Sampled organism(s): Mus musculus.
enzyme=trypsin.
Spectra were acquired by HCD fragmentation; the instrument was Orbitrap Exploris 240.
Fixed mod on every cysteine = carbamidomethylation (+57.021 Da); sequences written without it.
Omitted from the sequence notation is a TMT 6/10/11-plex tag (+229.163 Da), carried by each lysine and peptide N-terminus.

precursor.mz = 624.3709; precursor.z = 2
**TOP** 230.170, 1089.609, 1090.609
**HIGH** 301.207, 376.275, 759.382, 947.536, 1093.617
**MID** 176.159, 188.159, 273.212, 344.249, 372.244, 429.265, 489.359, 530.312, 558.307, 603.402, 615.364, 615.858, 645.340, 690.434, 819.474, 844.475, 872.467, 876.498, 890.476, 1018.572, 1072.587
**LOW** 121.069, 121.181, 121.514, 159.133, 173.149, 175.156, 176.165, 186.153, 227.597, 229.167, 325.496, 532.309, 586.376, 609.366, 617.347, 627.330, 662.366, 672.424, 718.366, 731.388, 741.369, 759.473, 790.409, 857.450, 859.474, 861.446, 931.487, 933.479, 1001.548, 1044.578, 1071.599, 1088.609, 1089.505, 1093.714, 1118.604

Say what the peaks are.
376.275	y1 +K
489.359	y2 +L
603.402	y3 +N
690.434	y4 +S
819.474	y5 +E
876.498	y6 +G
947.536	y7 +A
301.207	b1 +A
372.244	b2 +A
429.265	b3 +G
558.307	b4 +E
645.340	b5 +S
759.382	b6 +N
872.467	b7 +L
586.376	y3-NH3
672.424	y4-H2O
859.474	y6-NH3
627.330	b5-H2O
741.369	b6-H2O
273.212	a1
344.249	a2
530.312	a4
617.347	a5
731.388	a6
844.475	a7
615.364	prec-H2O^2
615.858	prec-NH3^2
230.170	tag ion

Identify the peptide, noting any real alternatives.
AAGESNLK
How sure: 0.99
Lower-ranked matches: n/a

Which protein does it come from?
Aldehyde dehydrogenase X, mitochondrial (Aldh1b1, Q9CZS1), residues 275 to 282.

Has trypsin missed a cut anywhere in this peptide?
No site was missed.

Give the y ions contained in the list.
y1, y2, y3, y4, y5, y6 and y7.

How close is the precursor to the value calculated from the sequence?
The calculated m/z is 624.3716, so the error is -1.2 ppm.